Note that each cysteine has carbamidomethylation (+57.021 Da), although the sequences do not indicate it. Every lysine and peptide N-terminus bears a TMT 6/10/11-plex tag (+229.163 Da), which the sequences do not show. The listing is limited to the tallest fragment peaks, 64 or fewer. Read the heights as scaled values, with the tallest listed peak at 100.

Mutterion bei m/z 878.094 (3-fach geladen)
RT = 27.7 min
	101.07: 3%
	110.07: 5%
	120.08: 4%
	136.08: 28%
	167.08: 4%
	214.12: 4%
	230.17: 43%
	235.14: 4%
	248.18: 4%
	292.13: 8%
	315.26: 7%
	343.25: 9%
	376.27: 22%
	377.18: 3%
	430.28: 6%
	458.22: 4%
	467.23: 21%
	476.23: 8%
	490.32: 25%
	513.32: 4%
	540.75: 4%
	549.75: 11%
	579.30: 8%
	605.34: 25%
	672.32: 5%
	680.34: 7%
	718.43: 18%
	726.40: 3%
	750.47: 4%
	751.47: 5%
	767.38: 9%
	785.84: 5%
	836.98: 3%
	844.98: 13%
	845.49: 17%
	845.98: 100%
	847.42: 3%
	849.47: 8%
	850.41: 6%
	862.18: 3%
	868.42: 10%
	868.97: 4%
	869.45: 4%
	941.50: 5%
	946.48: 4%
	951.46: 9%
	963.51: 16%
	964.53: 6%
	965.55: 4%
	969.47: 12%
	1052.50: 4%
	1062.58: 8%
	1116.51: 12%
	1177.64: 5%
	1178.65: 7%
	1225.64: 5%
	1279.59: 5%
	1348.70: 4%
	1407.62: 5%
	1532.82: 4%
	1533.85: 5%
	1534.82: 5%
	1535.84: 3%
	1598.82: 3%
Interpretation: FSDTSTTM[Oxidation]YQYVNMIDNK [0.99]
Intensity explained: 47%; Backbone bonds with an ion: 14 of 17; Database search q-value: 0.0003; Protein match: Fibrinogen beta chain (FGB, Q02020); Observed mass: 2631.260 Da
Matched peaks: 101.07 -> Q immonium; 120.08 -> F immonium; 136.08 -> Y immonium; 230.17 -> whole tag; 376.27 -> y1; 377.18 -> int YVN; 490.32 -> y2; 579.30 -> b3; 605.34 -> y3; 680.34 -> b4; 718.43 -> y4; 767.38 -> b5; 849.47 -> y5; 850.41 -> b6-H2O; 868.42 -> b6; 946.48 -> y6-NH3; 951.46 -> b7-H2O; 963.51 -> y6; 969.47 -> b7; 1052.50 -> b8-CH4SO; 1062.58 -> y7; 1116.51 -> b8; 1225.64 -> y8; 1407.62 -> b10

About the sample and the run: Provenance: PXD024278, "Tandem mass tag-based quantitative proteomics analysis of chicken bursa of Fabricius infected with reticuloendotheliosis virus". The specimen is from Gallus gallus. Sample conditions: strain: specific-pathogen-free chicken; material: bursa of Fabricius; fraction: 5. The digest was prepared with trypsin. Fragmentation was carried out by HCD, with Q Exactive Plus as the instrument.